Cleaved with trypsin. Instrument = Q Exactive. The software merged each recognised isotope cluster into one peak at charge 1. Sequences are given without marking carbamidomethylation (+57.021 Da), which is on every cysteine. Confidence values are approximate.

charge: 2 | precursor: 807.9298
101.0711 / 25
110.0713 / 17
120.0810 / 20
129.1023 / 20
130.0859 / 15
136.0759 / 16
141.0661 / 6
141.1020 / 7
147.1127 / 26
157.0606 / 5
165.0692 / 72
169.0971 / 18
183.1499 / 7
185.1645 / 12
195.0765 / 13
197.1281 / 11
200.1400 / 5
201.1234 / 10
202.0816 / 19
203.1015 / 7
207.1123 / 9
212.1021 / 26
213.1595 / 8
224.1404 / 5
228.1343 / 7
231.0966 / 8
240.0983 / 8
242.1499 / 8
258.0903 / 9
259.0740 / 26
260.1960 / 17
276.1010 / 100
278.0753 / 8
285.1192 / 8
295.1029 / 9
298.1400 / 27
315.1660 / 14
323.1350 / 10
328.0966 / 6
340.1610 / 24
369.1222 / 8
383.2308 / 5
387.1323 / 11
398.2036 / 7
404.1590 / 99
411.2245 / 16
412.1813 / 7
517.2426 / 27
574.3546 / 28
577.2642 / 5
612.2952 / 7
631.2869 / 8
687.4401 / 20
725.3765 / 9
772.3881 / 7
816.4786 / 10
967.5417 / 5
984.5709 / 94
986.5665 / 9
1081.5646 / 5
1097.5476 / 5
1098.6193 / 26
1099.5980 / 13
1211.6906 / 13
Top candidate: M[Oxidation]QQLNPAEISNLIK 99%
Modified residues: oxidation on M1 | Monoisotopic mass: 1613.8447 Da | Error: +0.2 ppm | Explained intensity: 70% | Residues the ladder does not order: M1-Q2, P6-A7, S10-L12
Identified fragments: y1 at 147.11, y2 at 260.20, y5 at 574.35, y6 at 687.44, y7 at 816.48, y9 at 984.57, y10 at 1098.62, y11 at 1211.69, b2 at 276.10, b3 at 404.16, b4 at 517.24, b5 at 631.29, y1-18 at 129.10, y1-17 at 130.09, y9-17 at 967.54, b2-64 at 212.10, b2-18 at 258.09, b2-17 at 259.07, b3-64 at 340.16, b3-17 at 387.13, int PA-28 at 141.10, int PA at 169.10, int LN-28 at 200.14, int IS at 201.12, int SN at 202.08, int LN at 228.13, int QL at 242.15, int PAE at 298.14, int ISN at 315.17, int PAEI at 411.22, int NPAE at 412.18, int PAEISN at 612.30, Q immonium at 101.07